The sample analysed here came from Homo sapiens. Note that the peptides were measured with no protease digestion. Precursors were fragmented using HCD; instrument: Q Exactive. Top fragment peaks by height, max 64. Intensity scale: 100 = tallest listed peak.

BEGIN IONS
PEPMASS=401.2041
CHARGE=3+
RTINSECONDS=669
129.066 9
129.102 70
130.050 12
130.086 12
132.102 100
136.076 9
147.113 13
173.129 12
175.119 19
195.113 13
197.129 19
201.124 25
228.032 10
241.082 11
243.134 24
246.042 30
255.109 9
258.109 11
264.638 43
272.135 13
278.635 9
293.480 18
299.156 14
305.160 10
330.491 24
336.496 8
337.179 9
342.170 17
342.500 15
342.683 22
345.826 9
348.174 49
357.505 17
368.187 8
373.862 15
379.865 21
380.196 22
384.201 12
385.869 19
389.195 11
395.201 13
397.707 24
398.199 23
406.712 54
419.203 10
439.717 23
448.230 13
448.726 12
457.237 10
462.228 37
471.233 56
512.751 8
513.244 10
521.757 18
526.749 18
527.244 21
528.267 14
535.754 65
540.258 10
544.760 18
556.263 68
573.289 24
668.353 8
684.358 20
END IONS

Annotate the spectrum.
132.102  y1
243.134  y2-H2O
255.109  b2-NH3
258.109  internal-QE
272.135  b2
278.635  b4++
342.683  b5++
395.201  prec-H2O+++
397.707  b6-H2O++
398.199  b6-NH3++
406.712  b6++
419.203  b3
462.228  b7-H2O++
471.233  b7++
526.749  b8-H2O++
527.244  b8-NH3++
528.267  a4
535.754  b8++
556.263  b4
684.358  b5

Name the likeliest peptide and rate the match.
DRFHKQEEL
Assignment confidence: very strong

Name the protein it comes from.
Intermembrane lipid transfer protein VPS13D (VPS13D, Q5THJ4), residues 394 to 402.

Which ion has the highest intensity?
Identity of m/z 132.102: y1 - the last residue (L), charge 1+.

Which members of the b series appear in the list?
b2, b3, b4, b5, b6, b7 and b8.